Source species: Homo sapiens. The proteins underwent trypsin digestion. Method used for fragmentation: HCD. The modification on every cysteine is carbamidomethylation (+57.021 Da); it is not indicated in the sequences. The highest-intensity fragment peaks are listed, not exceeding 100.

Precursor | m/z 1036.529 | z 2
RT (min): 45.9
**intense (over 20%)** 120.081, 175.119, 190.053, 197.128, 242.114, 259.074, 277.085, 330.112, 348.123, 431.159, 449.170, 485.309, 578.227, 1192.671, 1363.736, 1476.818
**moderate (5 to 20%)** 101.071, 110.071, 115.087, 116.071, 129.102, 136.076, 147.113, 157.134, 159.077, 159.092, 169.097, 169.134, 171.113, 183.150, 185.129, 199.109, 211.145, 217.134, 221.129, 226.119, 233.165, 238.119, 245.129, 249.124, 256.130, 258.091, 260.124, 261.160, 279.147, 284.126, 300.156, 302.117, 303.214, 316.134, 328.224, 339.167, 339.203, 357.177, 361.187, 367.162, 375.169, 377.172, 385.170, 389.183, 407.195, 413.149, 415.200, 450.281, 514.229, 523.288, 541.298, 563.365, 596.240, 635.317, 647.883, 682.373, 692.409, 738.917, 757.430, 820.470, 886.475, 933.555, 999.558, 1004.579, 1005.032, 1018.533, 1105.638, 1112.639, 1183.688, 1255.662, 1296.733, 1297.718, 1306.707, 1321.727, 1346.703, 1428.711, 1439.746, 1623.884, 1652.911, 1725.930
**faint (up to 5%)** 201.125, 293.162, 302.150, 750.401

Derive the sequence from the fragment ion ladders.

From precursor m/z 1036.529 and charge 2+, the neutral mass comes to 2071.043 Da.

Beginning at water plus a proton (19.018), read the y ions from the C-terminus:
y1 175.119: +156.101 = R
y2 303.214: +128.095 = K
y3 450.281: +147.067 = F
y4 563.365: +113.084 = L/I
y5 692.409: +129.044 = E
y6 820.470: +128.061 = Q
y7 933.555: +113.085 = L/I
y9 1105.638: +172.083 = a gap that could be A + T
y10 1192.671: +87.033 = S
y11 1306.707: +114.036 = N
y12 1363.736: +57.029 = G
y13 1476.818: +113.082 = L/I
y14 1623.884: +147.066 = F
End of the y ladder to MH+: 448.17 = a gap, left open

b series read N-terminus first; origin at a proton (1.007):
b1 190.053: +189.046 = M(+15.99) with the terminal +42.01
b2 277.085: +87.032 = S
b3 348.123: +71.038 = A
b4 449.170: +101.047 = T
b5 596.240: +147.070 = F

Reading, N- to C-terminus: (ac)-M(ox)SATFLGNS[172.083]LQELFKR (unresolved stretches are given as masses). Leu and Ile weigh the same, so both are written L.

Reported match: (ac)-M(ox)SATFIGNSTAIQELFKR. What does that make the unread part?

The gap of 172.083 is TA, calculated 172.085.
The peptide's calculated mass is 2071.041 Da.

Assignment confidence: confident, 99%
Fragment ions: imm(Q) 101.071 | imm(F) 120.081 | int. AI-CO 157.134 | int. SA 159.077 | int. IG 171.113 | y1 175.119 | int. AI 185.129 | b1 190.053 | int. TF-CO 221.129 | int. FI-CO 233.165 | int. SAT-H2O 242.114 | int. TF 249.124 | b2-H2O 259.074 | int. SAT 260.124 | int. FI 261.160 | b2 277.085 | b3-CH4SO 284.126 | y2 303.214 | b3-H2O 330.112 | b3 348.123 | b4-CH4SO 385.170 | int. SATF 407.195 | b4-H2O 431.159 | b4 449.170 | y3 450.281 | y4 563.365 | b5-H2O 578.227 | b5 596.240 | y12 2+ 682.373 | y5 692.409 | y13 2+ 738.917 | y6 820.470 | y7 933.555 | y9 1105.638 | y10 1192.671 | y11 1306.707 | y12-NH3 1346.703 | y12 1363.736 | y13 1476.818 | y14 1623.884